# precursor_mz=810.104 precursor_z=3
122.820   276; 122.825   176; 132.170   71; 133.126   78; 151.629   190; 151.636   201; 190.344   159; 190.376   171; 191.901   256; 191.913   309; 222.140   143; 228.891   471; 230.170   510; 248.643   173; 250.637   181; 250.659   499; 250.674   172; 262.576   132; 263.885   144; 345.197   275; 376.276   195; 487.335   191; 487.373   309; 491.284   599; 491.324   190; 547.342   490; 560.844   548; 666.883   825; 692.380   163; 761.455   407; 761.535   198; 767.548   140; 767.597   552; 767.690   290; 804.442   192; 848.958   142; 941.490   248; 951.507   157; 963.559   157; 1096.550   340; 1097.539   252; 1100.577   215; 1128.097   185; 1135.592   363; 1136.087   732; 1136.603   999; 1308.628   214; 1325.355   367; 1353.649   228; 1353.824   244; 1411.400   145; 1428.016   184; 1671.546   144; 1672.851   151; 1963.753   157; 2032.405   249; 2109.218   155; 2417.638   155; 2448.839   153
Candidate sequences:
#1 (tmt)-DALYAK(tmt)PDFSEADGNK(tmt) - 90%
PTMs: a TMT 6/10/11-plex tag on the N-terminus, a TMT 6/10/11-plex tag on K6 and a TMT 6/10/11-plex tag on K16 | Calculated mass: 2427.2890 Da | Share of listed intensity explained: 23% | Backbone bonds with an ion: 6 of 15 | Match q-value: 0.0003 | Measured neutral mass: 2427.290 Da
Fragment matches: [(230.170, "intact tag"), (345.197, "b1"), (376.276, "y1"), (547.342, "y3"), (560.844, "b6 2+"), (666.883, "b8 2+"), (692.380, "b4"), (941.490, "b13 2+"), (1096.550, "y8"), (1308.628, "y10")]

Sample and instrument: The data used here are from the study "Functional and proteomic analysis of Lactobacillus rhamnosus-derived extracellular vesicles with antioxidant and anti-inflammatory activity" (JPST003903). The sample under study is from Lacticaseibacillus rhamnosus. Recorded for this sample: strain: BS-Pro-8 (KCTC 15876BP); material: bacterial vesicles (extracellular vesicles and cell-derived vesicles, pooled); method: TMT 6-plex, nano-LC C18, Orbitrap Exploris 480; tmt channels: extracellular vesicles and cell-derived vesicles. Enzyme: trypsin. These are HCD spectra.